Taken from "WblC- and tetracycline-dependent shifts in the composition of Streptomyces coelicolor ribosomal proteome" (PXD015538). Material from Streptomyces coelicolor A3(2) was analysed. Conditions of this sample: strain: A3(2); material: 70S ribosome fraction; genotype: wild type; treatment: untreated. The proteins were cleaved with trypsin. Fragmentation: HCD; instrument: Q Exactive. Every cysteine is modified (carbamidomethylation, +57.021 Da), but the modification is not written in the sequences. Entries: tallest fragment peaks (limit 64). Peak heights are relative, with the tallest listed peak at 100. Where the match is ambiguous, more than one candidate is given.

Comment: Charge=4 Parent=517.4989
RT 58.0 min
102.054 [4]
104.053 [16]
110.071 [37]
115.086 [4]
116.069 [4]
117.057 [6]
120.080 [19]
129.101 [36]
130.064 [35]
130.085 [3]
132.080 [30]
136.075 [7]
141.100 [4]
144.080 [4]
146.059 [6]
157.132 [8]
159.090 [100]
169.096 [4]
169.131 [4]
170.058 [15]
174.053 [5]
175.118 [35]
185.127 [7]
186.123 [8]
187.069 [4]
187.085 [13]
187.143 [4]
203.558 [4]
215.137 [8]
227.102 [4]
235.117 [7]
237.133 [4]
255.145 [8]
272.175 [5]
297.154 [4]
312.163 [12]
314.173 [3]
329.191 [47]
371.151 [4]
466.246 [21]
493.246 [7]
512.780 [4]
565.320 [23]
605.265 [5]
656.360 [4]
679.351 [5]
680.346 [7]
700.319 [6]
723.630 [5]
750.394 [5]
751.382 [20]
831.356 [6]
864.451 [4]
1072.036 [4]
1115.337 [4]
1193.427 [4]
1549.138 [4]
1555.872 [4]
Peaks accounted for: 102.054 is imm E, 104.053 is imm M, 110.071 is imm H, 157.132 is internal IA-CO, 159.090 is imm W, 175.118 is y1, 185.127 is internal IA, 186.123 is internal GK, 187.069 is internal AN(+0.98), 227.102 is internal PE, 235.117 is internal HP, 237.133 is internal VH, 312.163 is y3-NH3, 329.191 is y3, 371.151 is internal GSPE, 466.246 is y4, 565.320 is y5, 605.265 is b7, 680.346 is y6, 751.382 is y7, 831.356 is b9, 864.451 is y8
Top candidate: MGSGKGSPEWWIAN(+0.98)VHPGR (confidence 0.98)
Modifications: deamidation on N14
Chemical formula: C92H135N27O26S
Calculated monoisotopic mass: 2065.9792 Da
Precursor mass error: -6.2 ppm
Share of listed intensity explained: 57%
Cleavages seen: 9 of 18
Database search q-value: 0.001
Protein match: Large ribosomal subunit protein uL16 (rplP, Q9L0D3)
Taxon: Streptomyces coelicolor
Precursor neutral mass: 2065.966 Da